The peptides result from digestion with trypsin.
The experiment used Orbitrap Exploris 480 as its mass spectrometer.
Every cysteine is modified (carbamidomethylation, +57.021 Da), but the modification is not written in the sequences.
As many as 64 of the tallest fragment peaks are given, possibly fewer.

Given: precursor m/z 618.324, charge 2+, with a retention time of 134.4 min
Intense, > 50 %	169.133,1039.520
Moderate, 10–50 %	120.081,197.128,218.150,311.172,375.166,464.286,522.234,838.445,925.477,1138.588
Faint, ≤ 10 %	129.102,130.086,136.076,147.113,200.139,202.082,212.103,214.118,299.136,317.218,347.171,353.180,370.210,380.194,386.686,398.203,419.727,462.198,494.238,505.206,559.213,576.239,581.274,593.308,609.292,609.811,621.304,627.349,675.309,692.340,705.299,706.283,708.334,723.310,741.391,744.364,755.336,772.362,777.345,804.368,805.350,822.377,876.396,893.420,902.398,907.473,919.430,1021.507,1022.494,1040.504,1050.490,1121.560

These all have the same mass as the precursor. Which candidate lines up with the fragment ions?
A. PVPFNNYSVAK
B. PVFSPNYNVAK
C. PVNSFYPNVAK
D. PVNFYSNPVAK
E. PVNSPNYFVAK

Option E. b and y ions matched in the spectrum: 8 for A, 7 for B, 13 for C, 12 for D and 17 for E.

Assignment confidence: 0.99
Peak assignments:
  120.081 immonium F
  129.102 y1-H2O
  130.086 y1-NH3
  136.076 immonium Y
  147.113 y1
  169.133 a2
  197.128 b2
  200.139 y2-H2O
  202.082 NS internal
  212.103 PN internal
  214.118 VN internal
  218.150 y2
  299.136 NSP internal
  311.172 b3
  317.218 y3
  370.210 a4
  375.166 PNY internal
  380.194 b4-H2O
  398.203 b4
  419.727 y7++
  462.198 SPNY internal
  464.286 y4
  522.234 PNYF internal
  609.292 b6
  609.811 precursor-NH3++
  621.304 PNYFV internal
  627.349 y5
  692.340 PNYFVA internal
  741.391 y6
  744.364 a7
  755.336 b7-NH3
  772.362 b7
  838.445 y7
  902.398 b8-NH3
  907.473 y8-H2O
  919.430 b8
  925.477 y8
  1021.507 y9-H2O
  1022.494 y9-NH3
  1039.520 y9
  1121.560 y10-NH3
  1138.588 y10